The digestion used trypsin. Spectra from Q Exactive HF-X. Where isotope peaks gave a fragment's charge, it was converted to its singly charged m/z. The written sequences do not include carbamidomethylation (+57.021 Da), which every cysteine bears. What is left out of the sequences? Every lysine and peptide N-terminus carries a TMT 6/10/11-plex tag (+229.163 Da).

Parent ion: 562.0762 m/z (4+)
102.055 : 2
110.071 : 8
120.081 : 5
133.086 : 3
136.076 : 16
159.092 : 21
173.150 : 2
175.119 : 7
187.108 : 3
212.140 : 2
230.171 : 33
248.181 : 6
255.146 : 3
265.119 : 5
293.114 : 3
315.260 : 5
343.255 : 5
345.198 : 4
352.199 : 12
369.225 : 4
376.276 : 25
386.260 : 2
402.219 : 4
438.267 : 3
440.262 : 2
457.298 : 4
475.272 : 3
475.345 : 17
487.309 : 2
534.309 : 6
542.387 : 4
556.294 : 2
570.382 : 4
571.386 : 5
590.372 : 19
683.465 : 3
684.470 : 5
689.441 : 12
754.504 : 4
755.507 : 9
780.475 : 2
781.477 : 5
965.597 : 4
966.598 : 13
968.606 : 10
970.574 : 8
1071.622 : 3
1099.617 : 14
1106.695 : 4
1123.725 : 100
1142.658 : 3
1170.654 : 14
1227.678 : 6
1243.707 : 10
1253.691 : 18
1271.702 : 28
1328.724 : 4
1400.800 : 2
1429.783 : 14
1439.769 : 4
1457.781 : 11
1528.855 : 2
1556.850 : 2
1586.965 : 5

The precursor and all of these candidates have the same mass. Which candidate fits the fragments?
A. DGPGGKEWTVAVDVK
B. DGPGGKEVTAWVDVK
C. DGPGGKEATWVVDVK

C; DGPGGKEATWVVDVK. Looking at matched b and y ions, we get 10 for A, 11 for B and 13 for C.

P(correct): 99%
Matched peaks: 376.276 y1 | 475.345 y2 | 590.372 y3 | 689.441 y4 | 345.198 b1 | 402.219 b2 | 556.294 b4 | 970.574 b6 | 1099.617 b7 | 1170.654 b8 | 1271.702 b9 | 1457.781 b10 | 1556.850 b11 | 1253.691 b9-H2O | 1439.769 b10-H2O | 1071.622 a7 | 1142.658 a8 | 1243.707 a9 | 1429.783 a10 | 1528.855 a11 | 102.055 immonium E | 159.092 immonium W | 230.171 intact tag